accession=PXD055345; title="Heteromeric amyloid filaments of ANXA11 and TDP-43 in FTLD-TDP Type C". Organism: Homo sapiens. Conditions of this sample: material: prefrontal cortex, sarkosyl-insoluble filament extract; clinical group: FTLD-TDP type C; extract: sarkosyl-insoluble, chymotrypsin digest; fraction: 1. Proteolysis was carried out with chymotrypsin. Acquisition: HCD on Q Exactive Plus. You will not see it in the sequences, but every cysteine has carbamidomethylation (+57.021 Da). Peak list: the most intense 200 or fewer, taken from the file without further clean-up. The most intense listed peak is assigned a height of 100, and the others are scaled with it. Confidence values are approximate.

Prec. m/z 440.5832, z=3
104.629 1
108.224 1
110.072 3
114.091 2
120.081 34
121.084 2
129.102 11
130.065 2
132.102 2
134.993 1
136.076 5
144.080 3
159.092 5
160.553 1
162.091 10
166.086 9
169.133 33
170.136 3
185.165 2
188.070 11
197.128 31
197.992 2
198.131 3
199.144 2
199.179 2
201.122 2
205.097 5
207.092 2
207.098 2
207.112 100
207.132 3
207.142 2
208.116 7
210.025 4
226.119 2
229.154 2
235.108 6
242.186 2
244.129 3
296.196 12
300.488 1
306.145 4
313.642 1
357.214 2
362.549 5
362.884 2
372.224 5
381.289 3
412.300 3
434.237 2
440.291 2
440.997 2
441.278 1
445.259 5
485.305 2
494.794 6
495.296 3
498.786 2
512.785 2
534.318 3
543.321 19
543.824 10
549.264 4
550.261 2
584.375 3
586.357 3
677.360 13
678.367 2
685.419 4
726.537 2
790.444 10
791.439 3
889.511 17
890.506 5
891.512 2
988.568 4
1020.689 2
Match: SFPVVIKN[Deamidated]KTW - 0.99
Modifications: deamidation on N8; Monoisotopic mass: 1318.7285 Da; Precursor error: -0.6 ppm; Intensity explained: 74%; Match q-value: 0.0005; Protein's organism: Homo sapiens; Measured neutral mass: 1318.728 Da; Order not fixed by the main ion series: S1-F2
Peaks accounted for:
205.10  y1
306.15  y2
434.24  y3
549.26  y4
677.36  y5
790.44  y6
889.51  y7
445.26  y7++
988.57  y8
494.79  y8++
543.32  y9++
362.55  y9+++
235.11  b2
534.32  y9-H2O++
207.11  a2
169.13  PV-CO internal
197.13  PV internal
199.14  VV internal
242.19  IK internal
244.13  KN[Deamidated] internal
296.20  PVV internal
357.21  IKN[Deamidated] internal
372.22  KN[Deamidated]K internal
485.31  IKN[Deamidated]K internal
120.08  immonium F
159.09  immonium W
121.08  immonium F M+1
170.14  PV-CO internal M+1
198.13  PV internal M+1
208.12  a2 M+1
362.88  y9+++ M+1
495.30  y8++ M+1
543.82  y9++ M+1
678.37  y5 M+1